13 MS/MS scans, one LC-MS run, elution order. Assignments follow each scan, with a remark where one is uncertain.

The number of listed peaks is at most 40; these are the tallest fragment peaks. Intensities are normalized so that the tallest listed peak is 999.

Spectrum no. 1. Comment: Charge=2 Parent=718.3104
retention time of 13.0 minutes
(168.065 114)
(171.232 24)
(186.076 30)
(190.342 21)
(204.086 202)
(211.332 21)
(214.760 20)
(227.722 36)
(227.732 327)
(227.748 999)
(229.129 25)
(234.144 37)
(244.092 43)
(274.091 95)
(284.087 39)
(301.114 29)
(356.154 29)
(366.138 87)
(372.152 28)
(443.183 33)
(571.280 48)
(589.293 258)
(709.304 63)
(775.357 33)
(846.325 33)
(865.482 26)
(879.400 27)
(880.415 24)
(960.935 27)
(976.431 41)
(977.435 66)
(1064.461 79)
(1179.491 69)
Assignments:
y2 +SK 234.144
y6 589.293
y8 +GE 775.357
y11 +GGS 976.431
b4 372.152
b10 846.325
y6-18 571.280
a3 229.129
y11 M+1 977.435
ID: AGQDSGGSGEPGSNSK selected as M+1 (high, 90%)

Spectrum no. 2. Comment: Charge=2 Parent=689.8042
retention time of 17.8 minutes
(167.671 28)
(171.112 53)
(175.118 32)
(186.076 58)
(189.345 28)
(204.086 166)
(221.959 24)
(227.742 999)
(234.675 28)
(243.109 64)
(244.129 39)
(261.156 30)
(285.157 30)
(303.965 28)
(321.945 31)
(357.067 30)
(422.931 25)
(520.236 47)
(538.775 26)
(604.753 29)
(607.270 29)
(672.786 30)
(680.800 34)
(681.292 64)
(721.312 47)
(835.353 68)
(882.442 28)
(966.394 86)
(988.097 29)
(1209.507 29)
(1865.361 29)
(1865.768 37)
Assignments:
y2 +NK 261.156
y5 +N(deam)GS 520.236
y6 +S 607.270
y7 +N 721.312
y8 +N 835.353
y9 +M 966.394
y11^2+ +NQ 604.753
b2 +GL 171.112
b3 +N 285.157
y2-17 244.129
prec-18^2+ 680.800
prec-17^2+ 681.292
ID: GLNQMNNSN(deam)GSNK (high, 90%)

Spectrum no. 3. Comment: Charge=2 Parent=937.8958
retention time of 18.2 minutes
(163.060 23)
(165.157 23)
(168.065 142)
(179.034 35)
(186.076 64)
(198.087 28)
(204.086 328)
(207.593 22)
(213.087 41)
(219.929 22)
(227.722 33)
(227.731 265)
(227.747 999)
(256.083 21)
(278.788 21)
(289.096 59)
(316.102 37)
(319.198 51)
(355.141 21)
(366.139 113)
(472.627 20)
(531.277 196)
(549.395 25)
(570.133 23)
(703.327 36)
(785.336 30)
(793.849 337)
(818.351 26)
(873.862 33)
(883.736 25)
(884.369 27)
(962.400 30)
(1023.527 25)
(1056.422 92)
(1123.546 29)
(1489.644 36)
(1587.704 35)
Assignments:
y3 +ATK 319.198
y5 +PD 531.277
y7 +GD 703.327
y8 +N(deam) 818.351
y10 +GS 962.400
y16 1489.644
y17^2+ +P 793.849
y18^2+ +C(cam) 873.862
b3 +AGC(cam) 289.096
y17-17^2+ 785.336
internal C(cam)PP 355.141
ID: AGC(cam)PPGNSTAGSN(deam)GDPDATK (high, 90%)

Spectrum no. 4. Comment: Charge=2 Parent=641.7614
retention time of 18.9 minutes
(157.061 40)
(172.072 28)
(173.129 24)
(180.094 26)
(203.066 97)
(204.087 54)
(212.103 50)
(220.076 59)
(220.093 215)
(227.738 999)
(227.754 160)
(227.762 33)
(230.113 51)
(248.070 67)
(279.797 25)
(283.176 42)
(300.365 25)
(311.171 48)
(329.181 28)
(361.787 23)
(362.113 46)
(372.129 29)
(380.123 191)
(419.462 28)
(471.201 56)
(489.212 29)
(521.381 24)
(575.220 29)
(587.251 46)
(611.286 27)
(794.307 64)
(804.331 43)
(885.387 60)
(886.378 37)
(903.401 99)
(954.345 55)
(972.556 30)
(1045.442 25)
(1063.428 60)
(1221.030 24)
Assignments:
y2 +SN 220.093
y3 +C(cam) 380.123
y8 794.307
y9 +C(cam) 954.345
b3 +AGT 230.113
b4 +V 329.181
b5 +C(cam) 489.212
b9 804.331
b10 +V 903.401
b11 +C(cam) 1063.428
y2-17 203.066
y3-18 362.113
b3-18 212.103
b4-18 311.171
b5-18 471.201
b10-18 885.387
b10-17 886.378
ID: AGTVC(cam)SGNGVC(cam)SN (very high, 99%)

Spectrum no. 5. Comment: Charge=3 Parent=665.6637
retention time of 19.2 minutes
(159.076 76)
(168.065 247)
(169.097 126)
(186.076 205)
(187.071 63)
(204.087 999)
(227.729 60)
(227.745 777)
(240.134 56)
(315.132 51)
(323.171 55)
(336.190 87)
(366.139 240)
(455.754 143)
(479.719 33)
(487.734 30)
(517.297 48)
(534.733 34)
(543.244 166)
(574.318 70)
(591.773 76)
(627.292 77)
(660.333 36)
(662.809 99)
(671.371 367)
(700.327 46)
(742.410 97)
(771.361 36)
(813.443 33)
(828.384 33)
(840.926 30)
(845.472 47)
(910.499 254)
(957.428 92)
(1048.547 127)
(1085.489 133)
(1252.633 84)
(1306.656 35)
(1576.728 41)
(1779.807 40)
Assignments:
y5 517.297
y6 +G 574.318
y7 +P 671.371
y7^2+ 336.190
y8 +A 742.410
y9 +A 813.443
y10 +P 910.499
y10^2+ 455.754
y16^2+ 840.926
b2 +DA 187.071
b3 +Q 315.132
b6 +AEK(cam) 700.327
b7 +Q 828.384
b8 +E 957.428
b9 +Q 1085.489
b9^2+ 543.244
b10^2+ +P 591.773
b11^2+ +A 627.292
b12^2+ +A 662.809
b9-17^2+ 534.733
a2 159.076
internal PAA 240.134
internal APGP 323.171
ID: DAQAEK(cam)QEQPAAPGPATTK (low, 55%); else DAQAE(cam)KQEQPAAPGPATTK (very low, 15%)
Too few site-determining ions to place the modification firmly.

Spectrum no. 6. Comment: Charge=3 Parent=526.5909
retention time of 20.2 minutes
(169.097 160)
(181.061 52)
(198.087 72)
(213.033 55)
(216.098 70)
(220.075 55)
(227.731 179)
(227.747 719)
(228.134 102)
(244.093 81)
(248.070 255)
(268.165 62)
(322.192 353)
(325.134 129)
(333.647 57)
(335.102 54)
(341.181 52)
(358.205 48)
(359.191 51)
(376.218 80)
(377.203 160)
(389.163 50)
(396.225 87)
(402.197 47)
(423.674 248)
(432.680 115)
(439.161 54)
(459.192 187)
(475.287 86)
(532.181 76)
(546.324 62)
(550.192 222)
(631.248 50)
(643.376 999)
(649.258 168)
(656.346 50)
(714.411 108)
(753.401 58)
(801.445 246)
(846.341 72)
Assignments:
y3 +QTK 376.218
y4 +V 475.287
y5 +A 546.324
y6 +P 643.376
y6^2+ 322.192
y7 +A 714.411
y8 +S 801.445
b2 +SC(cam) 248.070
b3 +S 335.102
b5 +SQ 550.192
b6 +V 649.258
y3-18 358.205
y3-17 359.191
b5-18 532.181
b6-18 631.248
b8-18 846.341
a2 220.075
internal AP 169.097
internal SQ-18 198.087
internal SQ 216.098
internal QV 228.134
internal PAV 268.165
internal PAVQ 396.225
internal SSQV 402.197
ID: SC(cam)SSQVQSAPAVQTK (very high, 99%)

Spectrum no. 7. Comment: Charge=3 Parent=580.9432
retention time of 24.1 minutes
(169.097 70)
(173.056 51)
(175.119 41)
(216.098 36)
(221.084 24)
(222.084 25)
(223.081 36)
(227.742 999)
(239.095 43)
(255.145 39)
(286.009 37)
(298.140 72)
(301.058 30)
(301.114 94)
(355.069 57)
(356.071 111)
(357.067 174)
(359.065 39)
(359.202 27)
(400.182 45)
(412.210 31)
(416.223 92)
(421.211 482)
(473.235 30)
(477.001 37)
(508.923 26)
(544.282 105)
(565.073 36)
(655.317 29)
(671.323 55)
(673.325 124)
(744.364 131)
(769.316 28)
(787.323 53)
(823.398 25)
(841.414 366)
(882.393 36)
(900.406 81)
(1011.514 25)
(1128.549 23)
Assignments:
y1 +R 175.119
y3 +SP 359.202
y4 +G 416.223
y5 +Q 544.282
y6 +E 673.325
y7 +A 744.364
y8 +P 841.414
y8^2+ 421.211
y10 +GL 1011.514
y13^2+ +SQN(deam) 671.323
b2 +GD 173.056
b3 +Q 301.114
b4 +V 400.182
b8 787.323
b9 +L 900.406
y2-17 255.145
y6-18 655.317
y8-18 823.398
y8-18^2+ 412.210
b8-18 769.316
b9-18 882.393
internal PA 169.097
internal SQ 216.098
internal PAE 298.140
ID: GDQVSQN(deam)GLPAEQGSPR (very high, 98%)

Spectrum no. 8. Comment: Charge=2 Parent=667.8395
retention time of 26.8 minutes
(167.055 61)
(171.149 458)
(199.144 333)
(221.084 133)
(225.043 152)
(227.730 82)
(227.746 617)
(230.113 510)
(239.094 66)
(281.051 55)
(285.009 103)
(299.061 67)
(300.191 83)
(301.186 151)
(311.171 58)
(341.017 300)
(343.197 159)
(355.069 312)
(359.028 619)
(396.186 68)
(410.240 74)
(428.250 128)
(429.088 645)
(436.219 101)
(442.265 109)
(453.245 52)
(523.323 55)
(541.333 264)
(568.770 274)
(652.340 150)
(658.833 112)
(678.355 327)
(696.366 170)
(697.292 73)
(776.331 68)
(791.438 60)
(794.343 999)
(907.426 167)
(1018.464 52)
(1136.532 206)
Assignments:
y3 +PGK 301.186
y7 697.292
y8 +P 794.343
y9 +L 907.426
y11 +TQ 1136.532
y11^2+ 568.770
b2 +VV 199.144
b3 +T 300.191
b4 +Q 428.250
b5 +L 541.333
y8-98 696.366
y8-18 776.331
y10-17 1018.464
b4-18 410.240
b5-18 523.323
a2 171.149
prec-18^2+ 658.833
internal TQ 230.113
internal TQL 343.197
internal VTQL 442.265
ID: VVTQLPGATS(ph)PGK (high, 90%); else VVTQLPGAT(ph)SPGK (very low, 5%)
Too few site-determining ions to place the modification firmly.

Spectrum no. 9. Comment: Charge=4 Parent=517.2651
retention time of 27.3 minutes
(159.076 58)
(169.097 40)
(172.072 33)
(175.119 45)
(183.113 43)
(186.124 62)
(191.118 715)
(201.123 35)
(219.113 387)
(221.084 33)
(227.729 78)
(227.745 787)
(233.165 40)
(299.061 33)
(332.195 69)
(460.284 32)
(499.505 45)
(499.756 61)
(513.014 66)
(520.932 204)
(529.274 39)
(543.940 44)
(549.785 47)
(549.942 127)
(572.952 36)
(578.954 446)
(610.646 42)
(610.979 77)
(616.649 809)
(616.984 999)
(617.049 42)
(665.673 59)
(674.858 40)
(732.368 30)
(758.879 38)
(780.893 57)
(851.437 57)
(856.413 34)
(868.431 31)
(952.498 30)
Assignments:
y10^2+ 549.785
y12^2+ +HL 674.858
y13^2+ +D 732.368
y14^2+ +P 780.893
y14^3+ 520.932
y15^3+ +S 549.942
y17^3+ +LS 616.649
y18^3+ +F 665.673
y18^4+ 499.505
b2 +AF 219.113
b3 +L 332.195
b16^3+ 578.954
a2 191.118
prec-17^4+ 513.014
internal NG 172.072
internal LS-18 183.113
internal GK 186.124
internal LS 201.123
y18^4+ M+1 499.756
y17^3+ M+1 616.984
ID: AFLSSPDHLNRPINGN(deam)GKQ (low, 50%); else AFLSSPDHLNRPIN(deam)GNGKQ (very low, 35%); else AFLSSPDHLN(deam)RPINGNGKQ (very low, 5%)
Too few site-determining ions to place the modification firmly.

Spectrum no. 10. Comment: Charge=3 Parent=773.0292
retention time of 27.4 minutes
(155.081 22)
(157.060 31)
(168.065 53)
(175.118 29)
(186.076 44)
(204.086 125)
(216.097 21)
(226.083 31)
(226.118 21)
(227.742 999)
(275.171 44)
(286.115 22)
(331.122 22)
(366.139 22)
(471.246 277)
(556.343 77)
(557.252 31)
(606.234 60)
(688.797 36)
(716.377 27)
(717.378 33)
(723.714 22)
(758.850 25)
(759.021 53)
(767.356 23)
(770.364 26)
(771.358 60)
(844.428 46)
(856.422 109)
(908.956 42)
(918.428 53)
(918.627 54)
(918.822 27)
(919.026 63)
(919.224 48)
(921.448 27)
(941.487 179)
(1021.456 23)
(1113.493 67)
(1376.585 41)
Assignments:
y3 +GAK 275.171
y6 +PAL 556.343
y7 +C(cam) 716.377
y9 +GA 844.428
y10 +P 941.487
y10^2+ 471.246
y20^2+ 856.422
b7 606.234
b17 1376.585
b2-18 157.060
b4-18 331.122
prec-17^3+ 767.356
internal SGA 216.097
internal PGA 226.118
ID: SSSSGAEPSTLGGGGGSPGAC(cam)PALGAK (low, 60%)

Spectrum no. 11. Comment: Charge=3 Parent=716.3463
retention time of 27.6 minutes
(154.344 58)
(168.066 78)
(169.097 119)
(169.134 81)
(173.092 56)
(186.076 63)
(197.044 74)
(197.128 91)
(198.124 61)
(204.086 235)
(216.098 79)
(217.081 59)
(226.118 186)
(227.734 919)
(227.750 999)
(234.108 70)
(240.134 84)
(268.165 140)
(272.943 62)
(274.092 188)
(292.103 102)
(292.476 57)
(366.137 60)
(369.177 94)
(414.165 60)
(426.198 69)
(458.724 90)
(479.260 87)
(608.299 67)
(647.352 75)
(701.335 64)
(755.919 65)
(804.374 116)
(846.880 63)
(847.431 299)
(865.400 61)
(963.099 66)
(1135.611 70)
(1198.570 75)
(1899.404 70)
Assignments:
y2 +QS 234.108
y8 804.374
b2 +AP 169.097
b3 +A 240.134
b6 +PAA 479.260
b8 +PA 647.352
b10 +AE 847.431
y2-18 216.098
y2-17 217.081
ID: APAPAAPAAEPQAEAPVASSEQS (high, 90%)

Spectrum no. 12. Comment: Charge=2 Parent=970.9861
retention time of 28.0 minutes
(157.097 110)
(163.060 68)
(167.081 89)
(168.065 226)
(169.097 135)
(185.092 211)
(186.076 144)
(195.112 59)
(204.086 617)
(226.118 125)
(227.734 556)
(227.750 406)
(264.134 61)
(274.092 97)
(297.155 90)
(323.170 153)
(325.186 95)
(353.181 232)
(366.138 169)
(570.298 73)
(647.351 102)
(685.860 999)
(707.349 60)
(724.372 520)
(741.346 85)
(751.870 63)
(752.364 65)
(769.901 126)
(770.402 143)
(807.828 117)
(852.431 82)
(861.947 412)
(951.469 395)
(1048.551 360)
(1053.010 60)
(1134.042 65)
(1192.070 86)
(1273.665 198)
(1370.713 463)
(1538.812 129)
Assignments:
y6 570.298
y8 +PG 724.372
y9 +Q 852.431
y11 +PV 1048.551
y13 +PQ 1273.665
y14 +P 1370.713
y14^2+ 685.860
y16 +PA 1538.812
y16^2+ 769.901
y18^2+ +PS 861.947
y8-17 707.349
internal PS-28 157.097
internal PS-18 167.081
internal PA 169.097
internal PS 185.092
internal PP 195.112
internal PQ 226.118
internal PPQ 323.170
internal QPV 325.186
internal PSPA 353.181
internal PPQPVQ 647.351
y16^2+ M+1 770.402
ID: SMPSPAPPQPVQPGPPGGSR (high, 90%)

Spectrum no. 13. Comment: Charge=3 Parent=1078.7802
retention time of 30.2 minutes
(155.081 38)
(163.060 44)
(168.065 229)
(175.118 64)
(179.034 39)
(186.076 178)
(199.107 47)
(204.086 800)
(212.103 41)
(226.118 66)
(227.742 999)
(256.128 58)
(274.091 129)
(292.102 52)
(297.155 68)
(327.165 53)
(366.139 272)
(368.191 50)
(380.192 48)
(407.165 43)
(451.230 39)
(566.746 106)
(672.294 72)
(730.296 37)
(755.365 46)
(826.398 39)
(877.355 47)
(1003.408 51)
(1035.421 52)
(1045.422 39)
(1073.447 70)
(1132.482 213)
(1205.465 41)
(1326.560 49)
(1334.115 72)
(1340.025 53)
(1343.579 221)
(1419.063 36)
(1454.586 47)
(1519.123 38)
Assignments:
y1 +R 175.118
y5 730.296
y6 +F 877.355
y8 +GT 1035.421
y9 +P 1132.482
y9^2+ 566.746
y11 +PN 1343.579
y11^2+ 672.294
y17^2+ 1003.408
y25^2+ 1340.025
y27^2+ +AS 1419.063
y28^2+ +A 1454.586
b2 +TP 199.107
b3 +G 256.128
b4 +A 327.165
b10 755.365
b11 +A 826.398
y11-17 1326.560
b5-18 380.192
b6-18 451.230
internal PGA 226.118
internal PGAA 297.155
internal PGAAA 368.191
ID: TPGAAASGAAASSNDGN(deam)C(cam)GC(cam)LPNPGTFEEC(cam)HR (moderate, 70%); else TPGAAASGAAASSN(deam)DGNC(cam)GC(cam)LPNPGTFEEC(cam)HR (very low, 15%)
Too few site-determining ions to place the modification firmly.

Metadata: The protease here was trypsin. For these spectra the fragmentation method was HCD.